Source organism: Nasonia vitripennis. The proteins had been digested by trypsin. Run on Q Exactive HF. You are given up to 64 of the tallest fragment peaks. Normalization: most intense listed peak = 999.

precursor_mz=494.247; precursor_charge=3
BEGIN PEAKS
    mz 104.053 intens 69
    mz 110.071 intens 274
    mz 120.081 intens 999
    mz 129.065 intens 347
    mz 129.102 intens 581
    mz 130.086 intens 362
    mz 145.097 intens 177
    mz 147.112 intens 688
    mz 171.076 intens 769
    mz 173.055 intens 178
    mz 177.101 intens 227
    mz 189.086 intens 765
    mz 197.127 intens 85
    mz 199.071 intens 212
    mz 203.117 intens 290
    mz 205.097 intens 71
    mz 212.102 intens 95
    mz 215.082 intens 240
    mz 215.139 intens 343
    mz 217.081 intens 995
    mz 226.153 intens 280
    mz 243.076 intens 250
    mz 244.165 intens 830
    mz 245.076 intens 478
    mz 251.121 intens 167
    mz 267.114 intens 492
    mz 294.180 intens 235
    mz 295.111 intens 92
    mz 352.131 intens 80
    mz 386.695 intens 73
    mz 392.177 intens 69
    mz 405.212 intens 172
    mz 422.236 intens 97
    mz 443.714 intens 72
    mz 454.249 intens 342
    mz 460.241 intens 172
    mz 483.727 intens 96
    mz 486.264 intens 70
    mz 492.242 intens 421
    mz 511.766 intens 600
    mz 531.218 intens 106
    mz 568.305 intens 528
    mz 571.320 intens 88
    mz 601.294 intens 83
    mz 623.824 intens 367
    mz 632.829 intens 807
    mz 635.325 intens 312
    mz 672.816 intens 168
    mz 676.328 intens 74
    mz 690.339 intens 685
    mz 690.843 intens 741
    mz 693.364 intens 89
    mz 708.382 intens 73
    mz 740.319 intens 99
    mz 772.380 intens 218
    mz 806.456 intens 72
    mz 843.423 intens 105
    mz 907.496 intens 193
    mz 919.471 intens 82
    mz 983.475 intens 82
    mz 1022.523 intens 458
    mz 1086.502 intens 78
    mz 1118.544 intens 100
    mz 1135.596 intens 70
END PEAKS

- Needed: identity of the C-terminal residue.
  That is lysine (K).

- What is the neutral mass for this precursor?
  (m/z − 1.00728) × 3 = 1479.719 Da.

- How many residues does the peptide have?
  The peptide is 12 residues long.

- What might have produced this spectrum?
  TDELDTLRDQFK
How sure: 99%

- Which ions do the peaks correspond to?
  147.112 is y1; 294.180 is y2; 422.236 is y3; 693.364 is y5; 806.456 is y6; 907.496 is y7; 454.249 is y7²⁺; 1022.523 is y8; 511.766 is y8²⁺; 1135.596 is y9; 568.305 is y9²⁺; 632.829 is y10²⁺; 690.339 is y11²⁺; 217.081 is b2; 129.102 is y1-H2O; 130.086 is y1-NH3; 405.212 is y3-NH3; 623.824 is y10-H2O²⁺; 199.071 is b2-H2O; 189.086 is a2; 197.127 is internal TL-H2O; 215.139 is internal TL; 245.076 is internal DE; 486.264 is internal DTLR; 120.081 is Imm-F; 690.843 is y11²⁺ 13C
Looks chimeric with: M[Oxidation]FGFPNHMM[Oxidation]LPK [z=3] - 244.165 is y2; 295.111 is b2; 352.131 is b3; 635.325 is y5; 772.380 is y6; 983.475 is y8